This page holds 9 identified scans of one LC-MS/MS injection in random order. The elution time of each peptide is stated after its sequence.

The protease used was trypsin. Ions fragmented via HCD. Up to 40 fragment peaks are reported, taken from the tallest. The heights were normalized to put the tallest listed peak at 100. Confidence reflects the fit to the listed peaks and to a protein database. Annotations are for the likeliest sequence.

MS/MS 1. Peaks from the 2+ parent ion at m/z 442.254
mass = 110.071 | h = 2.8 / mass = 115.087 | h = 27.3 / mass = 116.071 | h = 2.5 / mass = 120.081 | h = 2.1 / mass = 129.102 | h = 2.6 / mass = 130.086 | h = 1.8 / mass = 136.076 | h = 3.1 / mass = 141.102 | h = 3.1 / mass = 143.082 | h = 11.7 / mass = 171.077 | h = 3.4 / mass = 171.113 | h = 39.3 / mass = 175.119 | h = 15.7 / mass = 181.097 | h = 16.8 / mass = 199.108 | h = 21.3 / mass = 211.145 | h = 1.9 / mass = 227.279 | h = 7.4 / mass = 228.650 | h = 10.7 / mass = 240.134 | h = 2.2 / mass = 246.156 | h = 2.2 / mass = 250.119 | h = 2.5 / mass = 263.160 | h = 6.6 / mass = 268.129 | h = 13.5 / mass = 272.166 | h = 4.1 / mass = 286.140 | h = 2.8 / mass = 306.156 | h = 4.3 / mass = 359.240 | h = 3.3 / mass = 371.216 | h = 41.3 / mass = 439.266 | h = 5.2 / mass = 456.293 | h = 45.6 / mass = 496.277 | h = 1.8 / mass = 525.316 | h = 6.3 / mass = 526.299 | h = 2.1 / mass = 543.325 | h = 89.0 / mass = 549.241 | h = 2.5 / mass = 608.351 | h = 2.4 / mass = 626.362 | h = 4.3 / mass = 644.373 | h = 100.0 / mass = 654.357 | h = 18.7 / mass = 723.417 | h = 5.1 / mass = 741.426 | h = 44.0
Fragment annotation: y1 +R (175.12); y2 +A (246.16); y3 +L (359.24); y4 +P (456.29); y4++ (228.65); y5 +S (543.33); y5++ (272.17); y6 +T (644.37); y7 +P (741.43); y7++ (371.22); b2 +AA (143.08); b3 +P (240.13); y4-NH3 (439.27); y5-H2O (525.32); y5-NH3 (526.30); y5-H2O++ (263.16); y6-H2O (626.36); y7-H2O (723.42); a2 (115.09); int. PT-CO (171.11); int. PT-H2O (181.10); int. PT (199.11); int. PL (211.15); int. PTS-H2O (268.13); int. PTS (286.14); int. PTSPL (496.28)
Suggested sequence: AAPTSPLAR
Probability correct: 99%
Lower-ranked matches: n/a
Elution time: 13.0 minutes

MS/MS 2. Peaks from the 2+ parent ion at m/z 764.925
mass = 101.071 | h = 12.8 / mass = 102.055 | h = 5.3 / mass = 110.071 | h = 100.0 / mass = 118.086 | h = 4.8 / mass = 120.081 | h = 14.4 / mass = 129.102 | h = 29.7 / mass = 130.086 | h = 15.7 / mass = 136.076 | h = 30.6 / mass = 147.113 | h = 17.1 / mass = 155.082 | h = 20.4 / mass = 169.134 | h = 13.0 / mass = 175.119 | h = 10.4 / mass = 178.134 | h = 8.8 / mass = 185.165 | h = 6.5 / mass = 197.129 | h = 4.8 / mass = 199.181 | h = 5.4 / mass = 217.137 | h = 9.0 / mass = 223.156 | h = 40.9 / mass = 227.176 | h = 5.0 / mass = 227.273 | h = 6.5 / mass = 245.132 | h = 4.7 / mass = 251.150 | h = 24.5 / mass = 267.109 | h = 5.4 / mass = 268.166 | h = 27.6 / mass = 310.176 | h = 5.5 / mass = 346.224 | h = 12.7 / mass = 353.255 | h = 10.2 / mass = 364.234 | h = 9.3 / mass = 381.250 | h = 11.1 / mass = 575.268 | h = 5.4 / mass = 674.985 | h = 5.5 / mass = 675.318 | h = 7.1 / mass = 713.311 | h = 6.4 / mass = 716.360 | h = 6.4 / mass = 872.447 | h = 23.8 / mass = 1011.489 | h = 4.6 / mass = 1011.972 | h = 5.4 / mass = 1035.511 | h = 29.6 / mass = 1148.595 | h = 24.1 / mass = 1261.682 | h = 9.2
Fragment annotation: y1 +R (175.12); y6 (716.36); y8 +GV (872.45); y9 +Y (1035.51); y10 +L (1148.60); y11 +I (1261.68); b2 +PG (155.08); b3 +I (268.17); b4 +I (381.25); a4 (353.26); imm E (102.06); imm Y (136.08)
Suggested sequence: PGIILYGVSPLEDR
Probability correct: 99%
Lower-ranked matches: n/a
Elution time: 57.8 minutes

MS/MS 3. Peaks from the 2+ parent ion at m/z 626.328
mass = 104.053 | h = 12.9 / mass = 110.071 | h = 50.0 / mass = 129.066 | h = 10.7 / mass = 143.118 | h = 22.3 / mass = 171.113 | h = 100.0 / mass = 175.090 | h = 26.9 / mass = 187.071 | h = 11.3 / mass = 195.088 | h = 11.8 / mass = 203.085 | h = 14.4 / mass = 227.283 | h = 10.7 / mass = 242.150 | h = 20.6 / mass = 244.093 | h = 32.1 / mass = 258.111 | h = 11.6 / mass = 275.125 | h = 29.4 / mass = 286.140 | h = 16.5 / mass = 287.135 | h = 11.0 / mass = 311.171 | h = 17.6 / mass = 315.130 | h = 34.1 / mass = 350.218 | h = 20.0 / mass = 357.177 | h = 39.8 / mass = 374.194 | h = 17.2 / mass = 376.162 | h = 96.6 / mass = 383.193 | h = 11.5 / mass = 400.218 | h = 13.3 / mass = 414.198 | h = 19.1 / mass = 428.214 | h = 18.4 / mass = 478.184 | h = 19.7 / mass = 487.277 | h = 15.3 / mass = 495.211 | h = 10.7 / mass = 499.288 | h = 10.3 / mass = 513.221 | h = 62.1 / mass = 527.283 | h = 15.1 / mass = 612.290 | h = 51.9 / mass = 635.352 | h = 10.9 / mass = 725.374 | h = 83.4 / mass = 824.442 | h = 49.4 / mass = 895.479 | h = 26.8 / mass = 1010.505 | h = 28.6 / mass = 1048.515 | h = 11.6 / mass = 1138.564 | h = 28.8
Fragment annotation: y3 +HGY (376.16); y4 +H (513.22); y5 +V (612.29); y6 +I (725.37); y7 +V (824.44); y8 +A (895.48); y9 +D (1010.51); y11 +GA (1138.56); b2 +LG (171.11); b3 +A (242.15); b4 +D (357.18); b5 +A (428.21); b6 +V (527.28); y4-H2O (495.21); a2 (143.12); a5 (400.22); a6 (499.29); int. GA (129.07); int. AD (187.07); int. HG (195.09); int. GAD (244.09); int. HH (275.13); int. DAV (286.14); int. GADA (315.13); int. IVH (350.22); int. VHH (374.19); int. IVHH (487.28); imm H (110.07)
Suggested sequence: LGADAVIVHHGY
Probability correct: 99%
Lower-ranked matches: n/a
Elution time: 23.4 minutes

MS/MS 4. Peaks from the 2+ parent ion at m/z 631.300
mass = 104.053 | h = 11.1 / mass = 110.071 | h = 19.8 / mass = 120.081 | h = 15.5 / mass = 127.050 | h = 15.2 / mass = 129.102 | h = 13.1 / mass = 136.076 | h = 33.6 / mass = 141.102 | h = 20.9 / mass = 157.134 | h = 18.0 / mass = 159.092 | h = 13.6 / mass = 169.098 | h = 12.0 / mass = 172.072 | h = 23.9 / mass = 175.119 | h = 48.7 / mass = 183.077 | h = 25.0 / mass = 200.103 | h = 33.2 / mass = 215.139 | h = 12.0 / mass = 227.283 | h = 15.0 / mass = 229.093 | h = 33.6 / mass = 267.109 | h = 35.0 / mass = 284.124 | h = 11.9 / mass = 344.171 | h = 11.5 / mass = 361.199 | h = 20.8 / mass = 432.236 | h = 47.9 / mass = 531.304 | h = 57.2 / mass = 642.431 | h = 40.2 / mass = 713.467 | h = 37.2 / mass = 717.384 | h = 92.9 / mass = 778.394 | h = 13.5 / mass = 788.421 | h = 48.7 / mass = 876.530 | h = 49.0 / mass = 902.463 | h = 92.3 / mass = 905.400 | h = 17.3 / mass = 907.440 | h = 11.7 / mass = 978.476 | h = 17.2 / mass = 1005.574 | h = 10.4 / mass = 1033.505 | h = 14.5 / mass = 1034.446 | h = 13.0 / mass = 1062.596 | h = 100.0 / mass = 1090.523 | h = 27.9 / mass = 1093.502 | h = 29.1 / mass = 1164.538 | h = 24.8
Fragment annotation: y1 +R (175.12); y2 +W (361.20); y3 +A (432.24); y4 +V (531.30); y5 +W (717.38); y6 +A (788.42); y7 +N (902.46); y8 +M (1033.51); y9 +G (1090.52); b2 +GN (172.07); b3 +G (229.09); y2-NH3 (344.17); imm M (104.05); imm W (159.09)
Suggested sequence: GNGMNAWVAWR
Probability correct: 99%
Lower-ranked matches: n/a
Elution time: 44.8 minutes

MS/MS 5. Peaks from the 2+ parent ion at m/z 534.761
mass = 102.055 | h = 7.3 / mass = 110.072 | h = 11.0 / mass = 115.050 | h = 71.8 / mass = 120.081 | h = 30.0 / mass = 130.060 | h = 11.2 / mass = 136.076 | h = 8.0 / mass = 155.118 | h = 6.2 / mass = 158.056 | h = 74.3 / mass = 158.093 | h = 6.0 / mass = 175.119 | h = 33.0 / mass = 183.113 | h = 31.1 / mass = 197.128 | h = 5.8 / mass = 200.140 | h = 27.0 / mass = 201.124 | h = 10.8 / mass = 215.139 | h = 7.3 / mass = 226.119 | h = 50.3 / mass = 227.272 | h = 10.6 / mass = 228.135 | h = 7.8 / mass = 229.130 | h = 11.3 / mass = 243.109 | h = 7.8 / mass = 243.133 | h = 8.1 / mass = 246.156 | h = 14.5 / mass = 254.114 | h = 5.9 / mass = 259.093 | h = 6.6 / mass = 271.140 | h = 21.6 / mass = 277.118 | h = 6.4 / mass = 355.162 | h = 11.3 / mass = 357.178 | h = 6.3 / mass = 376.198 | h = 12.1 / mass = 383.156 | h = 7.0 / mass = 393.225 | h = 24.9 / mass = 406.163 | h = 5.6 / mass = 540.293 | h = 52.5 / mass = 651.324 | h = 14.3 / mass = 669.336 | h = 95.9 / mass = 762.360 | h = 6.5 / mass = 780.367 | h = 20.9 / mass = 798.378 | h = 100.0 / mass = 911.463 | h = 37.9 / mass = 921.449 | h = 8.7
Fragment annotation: y1 +R (175.12); y2 +A (246.16); y3 +F (393.23); y4 +F (540.29); y5 +E (669.34); y6 +E (798.38); y7 +L (911.46); b1 +[+43.0058]-N (158.06); b2 +L (271.14); y1-NH3 (158.09); y2-NH3 (229.13); y3-NH3 (376.20); y5-H2O (651.32); y6-H2O (780.37); b2-NH3 (254.11); b3-NH3 (383.16); a1 (130.06); int. LE-CO (215.14); int. LE (243.13); int. EE (259.09); int. EF (277.12); int. EEF (406.16); imm E (102.06); imm F (120.08)
Suggested sequence: [+43.0058]-NLEEFFAR
Probability correct: 90%
Lower-ranked matches: n/a
Elution time: 67.4 minutes

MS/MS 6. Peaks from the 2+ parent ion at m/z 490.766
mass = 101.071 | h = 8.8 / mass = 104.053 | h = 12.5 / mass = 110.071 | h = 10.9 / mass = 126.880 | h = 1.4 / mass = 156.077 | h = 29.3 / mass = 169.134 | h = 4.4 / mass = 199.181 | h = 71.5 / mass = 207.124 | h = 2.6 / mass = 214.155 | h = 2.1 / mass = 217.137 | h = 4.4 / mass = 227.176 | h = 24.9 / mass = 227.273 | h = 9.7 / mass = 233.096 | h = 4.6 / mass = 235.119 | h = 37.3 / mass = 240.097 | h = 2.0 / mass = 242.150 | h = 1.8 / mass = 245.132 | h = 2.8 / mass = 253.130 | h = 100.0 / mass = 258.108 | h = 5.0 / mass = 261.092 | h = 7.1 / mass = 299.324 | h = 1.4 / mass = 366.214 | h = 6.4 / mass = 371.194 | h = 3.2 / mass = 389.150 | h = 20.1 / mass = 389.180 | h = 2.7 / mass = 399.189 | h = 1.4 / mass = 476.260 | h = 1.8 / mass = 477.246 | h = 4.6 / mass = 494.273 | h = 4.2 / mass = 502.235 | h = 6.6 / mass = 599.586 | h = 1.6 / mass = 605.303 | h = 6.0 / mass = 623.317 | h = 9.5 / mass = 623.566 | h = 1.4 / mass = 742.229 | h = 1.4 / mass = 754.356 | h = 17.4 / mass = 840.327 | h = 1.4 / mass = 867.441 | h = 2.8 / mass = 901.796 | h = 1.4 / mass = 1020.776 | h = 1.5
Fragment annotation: y1 +H (156.08); y2 +P (253.13); y3 +L (366.21); y4 +Q (494.27); y5 +E (623.32); y6 +M (754.36); y7 +L (867.44); b2 +LL (227.18); y2-H2O (235.12); y4-H2O (476.26); y4-NH3 (477.25); y5-H2O (605.30); a2 (199.18); int. QL-CO (214.16); int. LM-CO (217.14); int. ME-CO (233.10); int. EQ-H2O (240.10); int. QL (242.15); int. LM (245.13); int. EQ (258.11); int. ME (261.09); int. EQL (371.19); int. MEQ (389.15); int. LMEQ (502.24); imm Q (101.07); imm M (104.05); imm H (110.07)
Suggested sequence: LLMEQLPH
Probability correct: 99%
Lower-ranked matches: n/a
Elution time: 36.8 minutes

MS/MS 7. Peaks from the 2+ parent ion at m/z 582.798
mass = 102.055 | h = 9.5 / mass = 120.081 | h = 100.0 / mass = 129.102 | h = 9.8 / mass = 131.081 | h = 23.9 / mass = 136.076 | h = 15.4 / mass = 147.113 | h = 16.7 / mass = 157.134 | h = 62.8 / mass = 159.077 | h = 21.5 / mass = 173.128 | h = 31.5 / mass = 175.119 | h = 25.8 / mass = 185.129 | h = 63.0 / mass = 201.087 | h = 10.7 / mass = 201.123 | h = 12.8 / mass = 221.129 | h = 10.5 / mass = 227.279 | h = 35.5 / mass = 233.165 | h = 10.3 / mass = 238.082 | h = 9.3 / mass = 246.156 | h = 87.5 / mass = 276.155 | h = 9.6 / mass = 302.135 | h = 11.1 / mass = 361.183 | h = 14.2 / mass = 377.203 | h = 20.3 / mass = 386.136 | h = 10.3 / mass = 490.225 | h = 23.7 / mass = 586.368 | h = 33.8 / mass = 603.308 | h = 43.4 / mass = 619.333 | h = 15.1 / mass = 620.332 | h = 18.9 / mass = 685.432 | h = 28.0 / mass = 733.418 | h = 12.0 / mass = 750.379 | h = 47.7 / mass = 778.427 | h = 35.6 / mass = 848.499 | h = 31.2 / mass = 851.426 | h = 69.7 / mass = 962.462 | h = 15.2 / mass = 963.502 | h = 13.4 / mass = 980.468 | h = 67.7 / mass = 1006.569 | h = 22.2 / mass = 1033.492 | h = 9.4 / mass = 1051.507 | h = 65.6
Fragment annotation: y1 +R (175.12); y2 +A (246.16); y3 +D (361.18); y4 +E (490.23); y5 +L (603.31); y6 +F (750.38); y7 +T (851.43); y8 +E (980.47); y9 +A (1051.51); b2 +IA (185.13); y8-H2O (962.46); y9-H2O (1033.49); a2 (157.13); int. AE (201.09); int. AET (302.14); imm E (102.06); imm F (120.08)
Suggested sequence: IAETFLEDAR
Probability correct: 99%
Lower-ranked matches: n/a
Elution time: 34.4 minutes

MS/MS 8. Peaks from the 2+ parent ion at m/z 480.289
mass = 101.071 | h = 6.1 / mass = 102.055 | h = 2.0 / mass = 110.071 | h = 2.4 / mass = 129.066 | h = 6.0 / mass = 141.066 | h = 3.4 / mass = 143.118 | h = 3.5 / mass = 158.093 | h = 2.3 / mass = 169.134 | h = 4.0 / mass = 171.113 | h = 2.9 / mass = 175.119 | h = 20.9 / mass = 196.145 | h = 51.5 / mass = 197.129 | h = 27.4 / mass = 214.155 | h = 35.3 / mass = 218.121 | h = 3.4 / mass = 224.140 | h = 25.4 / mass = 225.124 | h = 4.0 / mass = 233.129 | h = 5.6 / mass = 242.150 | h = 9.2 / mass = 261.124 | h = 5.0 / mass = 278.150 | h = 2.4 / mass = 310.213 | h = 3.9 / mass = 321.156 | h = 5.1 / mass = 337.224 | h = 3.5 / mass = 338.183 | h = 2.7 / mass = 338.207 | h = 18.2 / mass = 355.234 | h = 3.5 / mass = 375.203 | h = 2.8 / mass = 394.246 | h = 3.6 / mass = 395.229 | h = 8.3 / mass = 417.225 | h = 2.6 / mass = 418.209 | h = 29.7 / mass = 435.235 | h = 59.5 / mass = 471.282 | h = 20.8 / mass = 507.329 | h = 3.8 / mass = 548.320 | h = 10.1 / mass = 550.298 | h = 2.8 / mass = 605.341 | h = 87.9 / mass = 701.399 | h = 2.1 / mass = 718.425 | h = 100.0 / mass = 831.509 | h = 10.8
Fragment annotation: y1 +R (175.12); y2 +Y (338.18); y3 +P (435.24); y4 +L (548.32); y5 +G (605.34); y6 +L (718.43); y7 +L (831.51); b2 +QL (242.15); b3 +L (355.23); y1-NH3 (158.09); y2-NH3 (321.16); y3-H2O (417.23); y3-NH3 (418.21); y6-NH3 (701.40); b2-H2O (224.14); b2-NH3 (225.12); b3-H2O (337.22); b3-NH3 (338.21); b4-H2O (394.25); b4-NH3 (395.23); b5-H2O (507.33); a1 (101.07); a2 (214.16); parent-H2O++ (471.28); int. LG-CO (143.12); int. LG (171.11); int. PY-CO (233.13); int. PY (261.12)
Suggested sequence: QLLGLPYR
Probability correct: 99%
Lower-ranked matches: n/a
Elution time: 57.4 minutes

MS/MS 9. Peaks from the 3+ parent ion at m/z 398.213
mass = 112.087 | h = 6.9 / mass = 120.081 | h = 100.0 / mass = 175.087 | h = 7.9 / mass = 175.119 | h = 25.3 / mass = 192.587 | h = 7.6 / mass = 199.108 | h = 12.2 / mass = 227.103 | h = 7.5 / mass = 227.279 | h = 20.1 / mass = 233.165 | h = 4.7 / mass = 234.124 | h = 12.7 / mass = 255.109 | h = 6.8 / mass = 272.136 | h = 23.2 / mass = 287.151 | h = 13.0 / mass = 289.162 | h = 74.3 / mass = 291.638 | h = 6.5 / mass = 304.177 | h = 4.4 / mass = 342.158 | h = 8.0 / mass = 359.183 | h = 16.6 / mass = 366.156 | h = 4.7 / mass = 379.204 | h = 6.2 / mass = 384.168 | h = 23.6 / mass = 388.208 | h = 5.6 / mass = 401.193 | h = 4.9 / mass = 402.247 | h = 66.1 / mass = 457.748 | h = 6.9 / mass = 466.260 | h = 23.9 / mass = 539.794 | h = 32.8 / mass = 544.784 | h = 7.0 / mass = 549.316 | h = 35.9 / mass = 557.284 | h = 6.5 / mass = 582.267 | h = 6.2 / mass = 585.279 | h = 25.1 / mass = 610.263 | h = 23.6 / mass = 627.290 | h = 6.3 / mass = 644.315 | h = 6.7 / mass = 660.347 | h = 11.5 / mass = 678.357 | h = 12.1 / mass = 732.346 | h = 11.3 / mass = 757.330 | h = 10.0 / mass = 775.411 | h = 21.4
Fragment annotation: y1 +R (175.12); y2 +N (289.16); y3 +I (402.25); y4 +F (549.32); y5 +E (678.36); y6 +P (775.41); y6++ (388.21); y7++ +R (466.26); y8++ +F (539.79); b5 (644.32); y2-NH3 (272.14); y5-H2O (660.35); y6-H2O++ (379.20); y7-NH3++ (457.75); b3-NH3 (401.19); b5-NH3 (627.29); a2 (234.12); int. PE-CO (199.11); int. PE (227.10); int. FR (304.18); imm R-NH3 (112.09); imm F (120.08)
Suggested sequence: NFRPEFINR
Probability correct: 99%
Lower-ranked matches: n/a
Elution time: 22.2 minutes